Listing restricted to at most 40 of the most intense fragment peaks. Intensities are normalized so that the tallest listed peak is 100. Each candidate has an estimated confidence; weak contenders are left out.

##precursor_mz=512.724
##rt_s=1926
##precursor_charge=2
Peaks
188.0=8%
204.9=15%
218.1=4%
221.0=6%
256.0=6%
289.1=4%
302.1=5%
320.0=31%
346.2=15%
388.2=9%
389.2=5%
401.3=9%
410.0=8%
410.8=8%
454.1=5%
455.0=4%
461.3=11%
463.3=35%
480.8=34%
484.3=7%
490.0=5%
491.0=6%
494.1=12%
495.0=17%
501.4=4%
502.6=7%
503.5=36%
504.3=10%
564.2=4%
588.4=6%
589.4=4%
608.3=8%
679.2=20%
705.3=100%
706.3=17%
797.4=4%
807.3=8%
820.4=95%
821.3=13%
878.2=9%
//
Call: GM(ox)DPFDQAK
Conf.: confident
Modifications: oxidation on M2
Elemental formula: C43H65N11O16S
Monoisotopic mass: 1023.4331 Da
Matched intensity: 65%
Backbone bonds with an ion: 8 of 8
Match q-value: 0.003
Observed mass: 1023.433 Da
Peak assignments:
204.9 → b2
218.1 → y2
302.1 → b3-H2O
320.0 → b3
346.2 → y3
461.3 → y4
484.3 → y8++
503.5 → prec-H2O++
564.2 → b5
608.3 → y5
679.2 → b6
705.3 → y6
706.3 → y6 isotope
807.3 → b7
820.4 → y7
821.3 → y7 isotope
878.2 → b8

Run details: Peptides were generated by digestion with trypsin. Fragmentation was carried out by CID, with LTQ Orbitrap Velos as the instrument. MS2 resolution: low (0.5 m/z tolerance).